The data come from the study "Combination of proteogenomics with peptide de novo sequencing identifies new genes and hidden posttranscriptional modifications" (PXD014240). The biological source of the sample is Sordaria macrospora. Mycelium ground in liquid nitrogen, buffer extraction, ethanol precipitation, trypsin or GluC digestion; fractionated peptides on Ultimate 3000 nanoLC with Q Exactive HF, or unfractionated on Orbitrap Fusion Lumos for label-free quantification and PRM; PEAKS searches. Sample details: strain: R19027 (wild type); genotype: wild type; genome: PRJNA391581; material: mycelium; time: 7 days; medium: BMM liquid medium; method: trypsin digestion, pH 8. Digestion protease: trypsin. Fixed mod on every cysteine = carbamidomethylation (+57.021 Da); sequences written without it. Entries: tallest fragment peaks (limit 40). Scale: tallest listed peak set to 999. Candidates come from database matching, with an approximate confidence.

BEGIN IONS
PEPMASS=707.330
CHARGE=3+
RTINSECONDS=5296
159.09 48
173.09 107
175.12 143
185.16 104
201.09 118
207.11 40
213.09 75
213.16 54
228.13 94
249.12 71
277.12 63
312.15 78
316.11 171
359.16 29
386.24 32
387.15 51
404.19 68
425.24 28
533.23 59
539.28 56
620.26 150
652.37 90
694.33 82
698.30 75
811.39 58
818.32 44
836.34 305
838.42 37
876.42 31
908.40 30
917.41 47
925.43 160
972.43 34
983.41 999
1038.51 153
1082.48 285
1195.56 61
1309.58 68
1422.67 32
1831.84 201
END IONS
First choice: AEDAPDVLNLVFESSENDR 99%
PTMs: none | Chemical formula: C89H138N24O36 | Calculated monoisotopic mass: 2118.9706 Da | Cleavages seen: 13 of 18 | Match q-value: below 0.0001 | Protein's organism: Sordaria macrospora | Observed mass: 2118.968 Da | Residues the ladder does not order: A1-E2, P5-V7, E13-S14, N17-D18
Peak annotations:
983.41  y8
836.34  y7
1082.48  y9
316.11  b3
925.43  b9
1038.51  b10
620.26  y5
175.12  y1
201.09  b2
173.09  a2
185.16  VL-CO internal
228.13  LN internal
652.37  PDVLNL internal
312.15  PDV internal
698.30  b7
213.09  PD internal
249.12  FE-CO internal
404.19  y3
277.12  FE internal
1195.56  y10
533.23  y4
811.39  b8
539.28  PDVLN internal
213.16  VL internal
387.15  b4
818.32  y7-H2O
908.40  b9-NH3
359.16  a4
425.24  PDVL internal